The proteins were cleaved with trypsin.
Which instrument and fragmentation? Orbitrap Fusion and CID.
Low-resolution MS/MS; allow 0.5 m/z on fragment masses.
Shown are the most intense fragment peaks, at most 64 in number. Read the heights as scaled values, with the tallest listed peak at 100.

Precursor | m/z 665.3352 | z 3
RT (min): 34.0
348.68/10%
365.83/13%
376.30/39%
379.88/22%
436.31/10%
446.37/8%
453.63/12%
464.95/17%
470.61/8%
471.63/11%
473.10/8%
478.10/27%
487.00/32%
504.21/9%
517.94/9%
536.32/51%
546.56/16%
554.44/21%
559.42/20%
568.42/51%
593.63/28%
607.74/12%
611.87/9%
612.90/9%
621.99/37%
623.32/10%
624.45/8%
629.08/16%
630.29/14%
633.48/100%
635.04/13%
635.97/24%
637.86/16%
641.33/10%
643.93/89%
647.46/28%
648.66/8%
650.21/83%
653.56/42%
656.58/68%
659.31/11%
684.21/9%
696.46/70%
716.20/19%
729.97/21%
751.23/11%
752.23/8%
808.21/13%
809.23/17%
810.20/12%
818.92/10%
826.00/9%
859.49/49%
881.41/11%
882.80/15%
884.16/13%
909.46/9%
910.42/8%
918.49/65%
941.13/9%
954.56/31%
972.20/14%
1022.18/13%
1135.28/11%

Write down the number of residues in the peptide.
A total of 11 residues.

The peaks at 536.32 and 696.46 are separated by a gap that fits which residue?
gap=160.14; residue=cysteine (C) with carbamidomethylation; residue mass=160.03

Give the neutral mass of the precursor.
First m/z − 1.00728, then × 3: 1992.984 Da.

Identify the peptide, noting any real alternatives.
* [+229.1629]-RENELTYYC[+57.0215]C[+57.0215]K[+229.1629]: 0.99

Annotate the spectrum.
376.30 y1; 379.88 b4²⁺; 436.31 b5²⁺; 487.00 b6²⁺; 536.32 y2; 568.42 b7²⁺; 650.21 b8²⁺; 696.46 y3; 729.97 b9²⁺; 859.49 y4